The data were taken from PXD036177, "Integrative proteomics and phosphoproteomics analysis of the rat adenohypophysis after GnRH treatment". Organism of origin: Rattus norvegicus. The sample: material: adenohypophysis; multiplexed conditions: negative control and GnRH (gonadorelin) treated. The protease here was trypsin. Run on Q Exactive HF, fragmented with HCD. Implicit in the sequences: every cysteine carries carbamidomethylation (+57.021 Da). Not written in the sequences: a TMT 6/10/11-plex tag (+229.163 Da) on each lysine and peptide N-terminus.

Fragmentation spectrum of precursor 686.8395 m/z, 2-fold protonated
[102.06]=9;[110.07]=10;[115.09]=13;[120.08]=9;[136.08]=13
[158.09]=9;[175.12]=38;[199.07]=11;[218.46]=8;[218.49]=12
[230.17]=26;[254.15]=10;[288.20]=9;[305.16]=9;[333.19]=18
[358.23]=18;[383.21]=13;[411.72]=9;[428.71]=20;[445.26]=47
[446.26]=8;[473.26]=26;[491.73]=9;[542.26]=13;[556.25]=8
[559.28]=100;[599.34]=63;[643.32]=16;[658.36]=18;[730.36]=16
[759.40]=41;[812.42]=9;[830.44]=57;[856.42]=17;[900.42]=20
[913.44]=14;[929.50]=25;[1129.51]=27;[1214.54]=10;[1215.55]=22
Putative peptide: GADQEYSAFR
P(correct): 0.90
Not ruled out: n/a
PTMs: only the fixed ones
Theoretical neutral mass: 1371.6622 Da
Mass error: +1.6 ppm
Bonds covered: 4 of 9
Source protein: Glutamate receptor 2 (Gria2, P19491)
Location: 36-45
Measured neutral mass: 1371.664 Da
Interpreted peaks: 445.26 [a3]; 175.12 [y1]; 473.26 [b3]; 230.17 [intact tag]; 900.42 [y7]; 358.23 [b2]; 643.32 [y5]; 730.36 [b5]; 136.08 [imm(Y)]; 102.06 [imm(E)]; 305.16 [y2-NH3]; 158.09 [y1-NH3]; 120.08 [imm(F)]
Likely co-fragmented peptide: QSPGPCGSEVATVPETGR (3+), giving 333.19 [y3]; 559.28 [y5]; 599.34 [b4]; 759.40 [y7]; 830.44 [y8]; 856.42 [b6]; 913.44 [b7]; 929.50 [y9]; 1129.51 [b9]